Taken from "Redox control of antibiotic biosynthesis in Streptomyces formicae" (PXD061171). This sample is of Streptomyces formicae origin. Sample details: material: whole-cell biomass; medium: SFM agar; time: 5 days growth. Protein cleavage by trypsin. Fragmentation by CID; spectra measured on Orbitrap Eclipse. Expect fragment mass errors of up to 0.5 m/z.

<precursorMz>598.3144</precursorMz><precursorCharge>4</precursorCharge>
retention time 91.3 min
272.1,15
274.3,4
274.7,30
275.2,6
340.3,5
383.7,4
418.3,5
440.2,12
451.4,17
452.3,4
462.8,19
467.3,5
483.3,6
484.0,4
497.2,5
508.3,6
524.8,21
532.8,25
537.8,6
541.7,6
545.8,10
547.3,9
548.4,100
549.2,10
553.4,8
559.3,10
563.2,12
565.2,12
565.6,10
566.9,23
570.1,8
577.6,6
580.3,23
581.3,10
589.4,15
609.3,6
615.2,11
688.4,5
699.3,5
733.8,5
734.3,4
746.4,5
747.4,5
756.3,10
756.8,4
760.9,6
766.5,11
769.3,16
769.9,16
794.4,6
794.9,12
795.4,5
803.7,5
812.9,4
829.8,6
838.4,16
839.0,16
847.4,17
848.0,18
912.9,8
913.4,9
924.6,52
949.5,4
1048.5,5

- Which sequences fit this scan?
  (tmtpro)-LSFNLNGDWDASSMPK(tmtpro)
Estimated confidence: 99%
Other candidates: n/a

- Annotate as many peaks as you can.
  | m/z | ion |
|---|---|
| 548.4 | y2 |
| 924.6 | y6 |
| 274.7 | y2++ |
| 462.8 | y6++ |
| 451.4 | y1 |
| 847.4 | b13-H2O++ |
| 769.3 | b11++ |
| 766.5 | y4 or b4 |
| 549.2 | y2 M+1 |
| 756.3 | y11++ |
| 747.4 | y11-H2O++ |
| 699.3 | y10++ |
| 418.3 | b1 |
| 340.3 | y3++ |
| 452.3 | y1 M+1 |

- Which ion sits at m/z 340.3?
  That peak, m/z 340.3, is y3++: the last 3 residues (MPK), charge 2+.

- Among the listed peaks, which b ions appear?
  b1 and b11.

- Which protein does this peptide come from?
  D-alanyl-D-alanine carboxypeptidase (KY5_7901, A0A291QMI9), residues 363 to 378.